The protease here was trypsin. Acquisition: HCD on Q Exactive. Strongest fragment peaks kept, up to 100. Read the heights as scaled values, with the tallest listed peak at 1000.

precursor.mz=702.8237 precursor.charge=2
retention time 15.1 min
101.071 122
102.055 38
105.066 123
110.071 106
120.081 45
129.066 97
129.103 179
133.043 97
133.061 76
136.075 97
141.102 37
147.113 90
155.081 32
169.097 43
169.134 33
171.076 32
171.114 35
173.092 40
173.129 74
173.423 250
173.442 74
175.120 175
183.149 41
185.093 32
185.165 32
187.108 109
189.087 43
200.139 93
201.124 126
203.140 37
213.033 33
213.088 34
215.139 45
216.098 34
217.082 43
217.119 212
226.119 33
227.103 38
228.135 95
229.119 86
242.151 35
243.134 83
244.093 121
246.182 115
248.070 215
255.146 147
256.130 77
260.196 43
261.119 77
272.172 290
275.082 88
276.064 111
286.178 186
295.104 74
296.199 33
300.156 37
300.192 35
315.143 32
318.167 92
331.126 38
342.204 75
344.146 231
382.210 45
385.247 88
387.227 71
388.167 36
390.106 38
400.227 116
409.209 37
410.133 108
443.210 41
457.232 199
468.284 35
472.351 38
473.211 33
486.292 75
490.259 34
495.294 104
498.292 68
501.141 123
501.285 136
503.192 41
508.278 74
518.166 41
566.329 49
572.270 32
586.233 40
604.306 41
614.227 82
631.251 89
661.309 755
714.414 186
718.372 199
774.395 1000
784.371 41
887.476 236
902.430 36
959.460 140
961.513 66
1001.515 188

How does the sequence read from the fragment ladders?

Precursor at m/z 702.8237 and 2+, hence neutral mass 1403.633 Da.

Beginning at water plus a proton (19.018), read the y ions from the C-terminus:
y1 175.120: +156.102 = R
y2 272.172: +97.052 = P
y3 400.227: +128.055 = Q
y4 501.285: +101.058 = T
y5 661.309: +160.024 = C(+57.02)
y6 774.395: +113.086 = L/I
y7 887.476: +113.081 = L/I
y8 1001.515: +114.039 = N
Mass difference, last y ion to MH+: 403.13 = unidentified residues

b ions, from the N-terminus, starting at a proton (1.007):
b? 129.066: +128.059 = maybe Q, or A + G; order not shown
b? 244.093: +115.027 = D
b? 518.166: +274.073 = maybe C(+57.02) + N; order not shown
b? 631.251: +113.085 = L/I

b 244.093 plus y 1001.515 differs from the neutral mass plus two protons by 160.04 = C(+57.02)

What the steps support is (128.059 Da)DC(+57.02)NLLC(+57.02)TQPR; they leave the rest open. I and L are not distinguished.

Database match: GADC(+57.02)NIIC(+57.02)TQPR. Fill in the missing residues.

128.059 = GA (calculated 128.059)
Its calculated mass is 1403.629 Da, and the precursor gives 1403.633.

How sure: secure, 99%
What each peak is: {"774.395": "y6", "661.309": "y5", "272.172": "y2", "887.476": "y7", "1001.515": "y8", "175.120": "y1", "255.146": "y2-NH3", "501.285": "y4", "501.141": "b5-NH3", "101.071": "a2", "244.093": "b3", "400.227": "y3", "133.043": "Imm-C(cam)", "129.066": "b2", "631.251": "b6", "614.227": "b6-NH3", "503.192": "internal DC(+57.02)NI", "518.166": "b5", "390.106": "internal DC(+57.02)N", "388.167": "internal C(+57.02)NI", "216.098": "a3", "572.270": "y9-H2O^2+"}